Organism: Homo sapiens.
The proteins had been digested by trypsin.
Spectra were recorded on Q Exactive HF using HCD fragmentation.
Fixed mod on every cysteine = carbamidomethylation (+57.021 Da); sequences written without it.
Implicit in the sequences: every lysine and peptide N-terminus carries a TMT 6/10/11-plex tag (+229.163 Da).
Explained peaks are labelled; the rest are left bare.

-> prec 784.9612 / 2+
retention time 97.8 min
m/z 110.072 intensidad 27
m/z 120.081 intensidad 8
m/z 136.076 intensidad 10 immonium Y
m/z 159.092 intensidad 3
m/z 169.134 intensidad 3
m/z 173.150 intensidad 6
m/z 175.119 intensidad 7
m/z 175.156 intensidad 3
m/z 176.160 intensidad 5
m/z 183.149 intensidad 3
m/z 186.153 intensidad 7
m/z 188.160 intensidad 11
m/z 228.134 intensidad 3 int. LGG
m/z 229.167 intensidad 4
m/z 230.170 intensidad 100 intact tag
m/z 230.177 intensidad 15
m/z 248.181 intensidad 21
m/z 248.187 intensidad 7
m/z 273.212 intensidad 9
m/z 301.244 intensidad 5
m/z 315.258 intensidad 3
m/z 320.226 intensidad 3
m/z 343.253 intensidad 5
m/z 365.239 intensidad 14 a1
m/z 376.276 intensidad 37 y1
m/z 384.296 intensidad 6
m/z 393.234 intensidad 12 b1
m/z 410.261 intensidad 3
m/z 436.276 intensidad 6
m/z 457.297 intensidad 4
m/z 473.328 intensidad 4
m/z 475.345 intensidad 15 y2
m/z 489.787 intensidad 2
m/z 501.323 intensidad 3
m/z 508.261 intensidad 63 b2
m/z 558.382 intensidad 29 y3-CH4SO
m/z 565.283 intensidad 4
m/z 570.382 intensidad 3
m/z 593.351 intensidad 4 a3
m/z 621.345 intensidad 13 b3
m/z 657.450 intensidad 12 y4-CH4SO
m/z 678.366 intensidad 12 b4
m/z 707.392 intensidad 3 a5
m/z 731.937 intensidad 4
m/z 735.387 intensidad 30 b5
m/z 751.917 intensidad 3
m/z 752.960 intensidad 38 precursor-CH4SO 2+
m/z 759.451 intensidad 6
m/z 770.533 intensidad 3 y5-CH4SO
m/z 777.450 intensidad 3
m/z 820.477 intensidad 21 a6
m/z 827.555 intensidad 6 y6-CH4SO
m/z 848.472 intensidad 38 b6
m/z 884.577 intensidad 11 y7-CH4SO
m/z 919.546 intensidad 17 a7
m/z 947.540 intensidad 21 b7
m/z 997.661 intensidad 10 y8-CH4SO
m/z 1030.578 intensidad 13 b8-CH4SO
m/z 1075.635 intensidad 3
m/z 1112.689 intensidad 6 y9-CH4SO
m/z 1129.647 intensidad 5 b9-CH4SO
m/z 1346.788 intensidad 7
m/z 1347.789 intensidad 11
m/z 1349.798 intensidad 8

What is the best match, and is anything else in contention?
YDLGGLVM(+15.99)VK (confident)

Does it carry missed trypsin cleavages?
None present.

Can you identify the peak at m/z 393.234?
The m/z 393.234 peak is b1, meaning the first residue (Y), charge 1+.

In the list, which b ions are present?
b1, b2, b3, b4, b5, b6 and b7.

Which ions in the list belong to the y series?
y1 and y2.